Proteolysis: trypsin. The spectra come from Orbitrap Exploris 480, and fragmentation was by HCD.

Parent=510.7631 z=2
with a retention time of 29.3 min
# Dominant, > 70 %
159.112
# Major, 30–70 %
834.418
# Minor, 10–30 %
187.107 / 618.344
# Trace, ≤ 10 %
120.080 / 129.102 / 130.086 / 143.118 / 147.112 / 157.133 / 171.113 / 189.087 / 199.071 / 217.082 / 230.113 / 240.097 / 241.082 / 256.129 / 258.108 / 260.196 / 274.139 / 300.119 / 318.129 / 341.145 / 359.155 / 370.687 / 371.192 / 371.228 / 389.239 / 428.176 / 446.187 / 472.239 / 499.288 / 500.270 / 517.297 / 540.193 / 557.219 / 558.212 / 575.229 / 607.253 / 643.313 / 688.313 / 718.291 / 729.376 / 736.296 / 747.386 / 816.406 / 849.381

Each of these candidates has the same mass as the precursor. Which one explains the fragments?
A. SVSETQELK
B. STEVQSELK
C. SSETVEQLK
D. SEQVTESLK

(A)
The b and y ion matches total 9 for A, 5 for B, 3 for C and 3 for D.

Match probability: 99%
Peak annotations:
y1 +K: 147.112
y2 +L: 260.196
y3 +E: 389.239
y4 +Q: 517.297
y5 +T: 618.344
y6 +E: 747.386
y7 +S: 834.418
b2 +SV: 187.107
b3 +S: 274.139
y1-H2O: 129.102
y1-NH3: 130.086
y3-H2O: 371.228
y4-H2O: 499.288
y4-NH3: 500.270
y6-H2O: 729.376
y7-H2O: 816.406
b3-H2O: 256.129
a2: 159.112
int SE-CO: 189.087
int SE-H2O: 199.071
int SE: 217.082
int TQ: 230.113
int QE-H2O: 240.097
int QE: 258.108
int SET-H2O: 300.119
int SET: 318.129
int ETQ-H2O: 341.145
int ETQ: 359.155
int QEL: 371.192
int SETQ: 446.187
int TQEL: 472.239